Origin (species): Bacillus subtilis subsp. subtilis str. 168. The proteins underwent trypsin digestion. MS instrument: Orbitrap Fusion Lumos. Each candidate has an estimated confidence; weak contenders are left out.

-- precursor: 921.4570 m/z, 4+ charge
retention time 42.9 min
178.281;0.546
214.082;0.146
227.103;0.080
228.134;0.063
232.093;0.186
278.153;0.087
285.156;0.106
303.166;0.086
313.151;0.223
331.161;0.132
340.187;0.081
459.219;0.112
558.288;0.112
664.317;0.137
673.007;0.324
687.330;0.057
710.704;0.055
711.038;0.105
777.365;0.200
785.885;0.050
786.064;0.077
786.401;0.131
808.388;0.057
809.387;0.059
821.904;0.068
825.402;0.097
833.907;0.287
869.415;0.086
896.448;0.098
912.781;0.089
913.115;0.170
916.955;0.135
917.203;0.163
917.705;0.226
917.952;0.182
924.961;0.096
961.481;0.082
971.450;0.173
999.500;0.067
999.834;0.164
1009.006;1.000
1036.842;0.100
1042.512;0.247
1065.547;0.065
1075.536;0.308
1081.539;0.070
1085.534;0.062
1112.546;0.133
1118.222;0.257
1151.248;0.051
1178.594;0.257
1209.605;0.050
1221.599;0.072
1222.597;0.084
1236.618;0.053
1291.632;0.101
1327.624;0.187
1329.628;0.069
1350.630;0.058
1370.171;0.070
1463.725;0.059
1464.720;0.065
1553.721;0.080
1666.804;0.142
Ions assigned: y2 +MK (278.15), y8 (808.39), y9 +Y (971.45), y11 +HI (1221.60), y12 +E (1350.63), y13 +L (1463.73), y16^2+ +QTV (896.45), y17^2+ +G (924.96), y19^2+ +PA (1009.01), y19^3+ (673.01), y20^2+ +L (1065.55), y20^3+ (710.70), y22^2+ +PE (1178.59), y22^3+ (786.06), y25^3+ +HQD (912.78), y27^3+ +FL (999.50), y28^3+ +E (1042.51), y29^3+ +V (1075.54), y30^3+ +Q (1118.22), y31^3+ +V (1151.25), b3 +SGS (232.09), b4 +V (331.16), b5 +Q (459.22), b6 +V (558.29), b7 +E (687.33), b12 (1327.62), b12^2+ (664.32), b14 +PE (1553.72), b14^2+ (777.37), b15 +L (1666.80), b15^2+ (833.91), b17^2+ +PA (917.95), b3-18 (214.08), b4-18 (313.15), b23-18^2+ (1222.60), b24-17^2+ (1291.63), a4 (303.17), prec-18^4+ (916.96), prec-17^4+ (917.20), int. PE (227.10), int. VQ (228.13), int. PEL (340.19), y20^3+ M+1 (711.04), y22^3+ M+1 (786.40), y8 M+1 (809.39), y25^3+ M+1 (913.12), y27^3+ M+1 (999.83), y13 M+1 (1464.72)
Interpretation: SGSVQVEFLHQDPELPAGQTVLEHIYSGESAVMK
Match confidence: 99%
Calculated monoisotopic mass: 3681.7985 Da
Mass error: +0.1 ppm
Matched intensity: 79%
Protein's organism: Bacillus subtilis
Neutral mass: 3681.799 Da